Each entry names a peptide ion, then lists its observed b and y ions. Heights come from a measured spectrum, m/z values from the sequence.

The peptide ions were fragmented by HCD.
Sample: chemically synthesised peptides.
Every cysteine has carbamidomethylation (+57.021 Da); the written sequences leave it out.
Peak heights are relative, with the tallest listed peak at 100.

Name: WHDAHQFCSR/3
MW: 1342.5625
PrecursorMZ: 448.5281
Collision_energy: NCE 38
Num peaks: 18
175.119 31 y1
211.594 2 y3++
262.151 28 y2
285.129 2 y4++
324.138 58 b5++
417.687 21 y6++
422.182 55 y3
439.172 12 b3
453.206 4 y7++
510.210 6 b4
510.719 7 y8++
569.250 100 y4
579.249 10 y9++
647.268 4 b5
697.309 77 y5
834.368 18 y6
905.405 23 y7
1020.432 16 y8

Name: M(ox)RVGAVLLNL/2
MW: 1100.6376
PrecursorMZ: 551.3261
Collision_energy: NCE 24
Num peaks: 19
132.102 5 y1
246.145 65 y2
304.144 1 b2
315.673 3 b6++
359.229 17 y3
372.215 37 b7++
403.212 2 b3
428.757 41 b8++
460.234 1 b4
472.313 7 y4
485.779 26 b9++
531.271 6 b5
571.381 2 y5
630.339 50 b6
699.440 1 y7
743.423 100 b7
798.508 1 y8
856.507 99 b8
970.550 13 b9

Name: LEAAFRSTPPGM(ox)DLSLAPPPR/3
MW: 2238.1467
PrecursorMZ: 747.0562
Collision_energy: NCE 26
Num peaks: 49
175.119 1 y1
233.642 15 y4++
243.134 15 b2
269.161 1 y5++
272.172 2 y2
314.171 6 b3
369.219 9 y7++
369.224 9 y3
385.208 3 b4
438.732 1 b8++
466.277 100 y4
487.259 2 b9++
532.277 1 b5
535.785 1 b10++
537.314 42 y5
564.296 2 b11++
633.829 1 y12++
637.814 4 b12++
650.398 19 y6
682.356 42 y13++
688.378 4 b6
695.327 14 b13++
732.879 1 y14++
737.430 46 y7
751.869 14 b14++
775.410 3 b7
776.395 1 y15++
795.385 12 b15++
850.515 6 y8
851.927 3 b16++
854.446 2 y16++
876.457 54 b8
887.446 10 b17++
927.980 4 y17++
963.499 4 y18++
965.541 6 y9
973.510 1 b9
999.017 16 y19++
1063.539 2 y20++
1112.577 1 y10
1127.584 4 b11
1169.598 2 y11
1266.651 4 y12
1274.620 2 b12
1363.704 1 y13
1389.647 4 b13
1502.731 1 b14
1589.763 1 b15
1773.884 1 b17

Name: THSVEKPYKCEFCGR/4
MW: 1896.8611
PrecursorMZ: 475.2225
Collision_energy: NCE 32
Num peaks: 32
175.119 7 y1
196.589 4 y3++
232.140 22 y2
239.114 74 b2
270.123 3 y4++
326.146 23 b3
392.171 59 y3
406.179 43 y9+++
410.869 3 b10+++
414.660 4 y6++
425.214 13 b4
448.878 3 y10+++
453.884 2 b11+++
471.738 3 b8++
478.707 28 y7++
524.915 2 y12+++
539.240 40 y4
553.925 16 y13+++
554.257 35 b5
560.239 30 y8++
599.612 8 y14+++
608.766 100 y9++
615.800 7 b10++
668.282 20 y5
672.813 9 y10++
680.322 2 b11++
682.352 3 b6
737.334 14 y11++
828.313 42 y6
956.408 17 y7
1119.471 8 y8
1216.524 4 y9

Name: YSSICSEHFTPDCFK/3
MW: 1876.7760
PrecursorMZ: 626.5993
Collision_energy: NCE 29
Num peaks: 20
147.113 15 y1
251.103 31 b2
294.181 11 y2
333.649 2 y5++
338.135 2 b3
454.212 20 y3
526.237 11 y8++
569.239 2 y4
634.274 15 y10++
666.292 49 y5
714.290 71 y11++
767.339 31 y6
770.832 23 y12++
814.348 100 y13++
857.864 99 y14++
914.408 20 y7
1051.467 17 y8
1180.509 3 y9
1267.541 9 y10
1427.572 4 y11